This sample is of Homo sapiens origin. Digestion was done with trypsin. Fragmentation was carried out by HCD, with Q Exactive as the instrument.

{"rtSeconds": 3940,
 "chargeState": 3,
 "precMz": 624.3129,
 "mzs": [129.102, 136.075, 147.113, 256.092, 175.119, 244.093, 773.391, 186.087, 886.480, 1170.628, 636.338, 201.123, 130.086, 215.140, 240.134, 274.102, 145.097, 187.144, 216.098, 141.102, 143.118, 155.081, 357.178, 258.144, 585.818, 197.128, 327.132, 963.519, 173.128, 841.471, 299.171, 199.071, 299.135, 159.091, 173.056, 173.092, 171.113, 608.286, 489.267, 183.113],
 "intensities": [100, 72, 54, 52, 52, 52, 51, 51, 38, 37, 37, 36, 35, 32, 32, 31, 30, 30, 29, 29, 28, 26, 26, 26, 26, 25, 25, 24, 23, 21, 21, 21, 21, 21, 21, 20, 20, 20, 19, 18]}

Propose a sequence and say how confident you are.
GDTANEIGQVLHFENVK
Estimated confidence: 0.99

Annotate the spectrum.
147.113 y(1), 489.267 y(4), 636.338 y(5), 773.391 y(6), 886.480 y(7), 1170.628 y(10), 585.818 y(10)²⁺, 173.056 b(2), 274.102 b(3), 129.102 y(1)-H2O, 130.086 y(1)-NH3, 256.092 b(3)-H2O, 327.132 b(4)-H2O, 299.171 internal IGQ, 357.178 internal NEI

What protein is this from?
Serpin B5 (SERPINB5, P36952), residues 48 to 64.

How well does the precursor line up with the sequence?
Calculation gives m/z 624.3146, hence an error of -2.8 ppm.

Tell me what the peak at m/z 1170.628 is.
mz=1170.628; ion=y(10); description=the last 10 residues (GQVLHFENVK), charge 1+

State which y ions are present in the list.
y1, y4, y5, y6, y7 and y10.